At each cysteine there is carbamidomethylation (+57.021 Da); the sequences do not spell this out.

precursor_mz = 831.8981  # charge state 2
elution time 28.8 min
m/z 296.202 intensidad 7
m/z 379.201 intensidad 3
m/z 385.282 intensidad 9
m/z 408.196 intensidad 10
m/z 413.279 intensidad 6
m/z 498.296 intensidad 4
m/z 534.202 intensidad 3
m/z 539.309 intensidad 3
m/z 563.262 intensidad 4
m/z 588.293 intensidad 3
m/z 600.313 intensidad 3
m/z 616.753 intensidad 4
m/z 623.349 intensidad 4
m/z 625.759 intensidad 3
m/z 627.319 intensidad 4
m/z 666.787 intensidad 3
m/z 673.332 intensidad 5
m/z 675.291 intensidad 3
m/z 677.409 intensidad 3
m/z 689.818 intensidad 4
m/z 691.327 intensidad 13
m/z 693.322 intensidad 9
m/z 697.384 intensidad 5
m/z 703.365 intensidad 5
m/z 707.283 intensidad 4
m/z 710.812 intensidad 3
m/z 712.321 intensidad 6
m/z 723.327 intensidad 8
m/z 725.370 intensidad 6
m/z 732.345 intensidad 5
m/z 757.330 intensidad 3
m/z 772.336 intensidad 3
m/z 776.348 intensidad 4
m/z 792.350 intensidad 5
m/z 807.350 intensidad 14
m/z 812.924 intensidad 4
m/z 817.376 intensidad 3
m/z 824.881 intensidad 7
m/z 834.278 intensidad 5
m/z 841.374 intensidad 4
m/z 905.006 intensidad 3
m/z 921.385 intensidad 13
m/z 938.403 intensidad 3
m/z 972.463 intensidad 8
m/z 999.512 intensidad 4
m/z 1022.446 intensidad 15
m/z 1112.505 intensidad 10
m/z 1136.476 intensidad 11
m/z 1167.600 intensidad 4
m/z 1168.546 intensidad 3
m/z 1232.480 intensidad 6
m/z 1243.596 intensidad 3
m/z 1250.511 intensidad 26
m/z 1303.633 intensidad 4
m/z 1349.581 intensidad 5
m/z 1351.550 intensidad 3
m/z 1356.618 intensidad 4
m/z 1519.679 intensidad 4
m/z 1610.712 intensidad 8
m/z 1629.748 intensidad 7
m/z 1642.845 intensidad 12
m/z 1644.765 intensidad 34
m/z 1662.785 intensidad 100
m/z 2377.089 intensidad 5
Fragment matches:
b3-H2O 296.20
a4 385.28
y3 408.20
b4 413.28
y10-H2O++ 616.75
b6-H2O 623.35
y10++ 625.76
y11-NH3++ 666.79
y11++ 675.29
y5 691.33
y12-NH3++ 723.33
b7-NH3 725.37
y7 921.39
b9 972.46
y9 1136.48
y10-H2O 1232.48
y10 1250.51
y11 1349.58
b12 1356.62
prec 1662.79
Call: LSIVNNTDDPWTCK (0.99)
PTMs: only the fixed ones; Calculated mass: 1661.7719 Da; Error: +5.8 ppm; Explained intensity: 50%; Bond coverage: 7 of 13; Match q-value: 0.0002; Measured neutral mass: 1661.782 Da; Termini: one end was not made by the enzyme; Residues the ladder does not order: L1-I3, N6-T7, P10-W11, C13-K14

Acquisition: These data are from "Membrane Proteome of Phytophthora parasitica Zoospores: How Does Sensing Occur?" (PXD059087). The specimen is from Phytophthora nicotianae. Cleavage enzyme: trypsin. Note that the instrument was timsTOF Pro.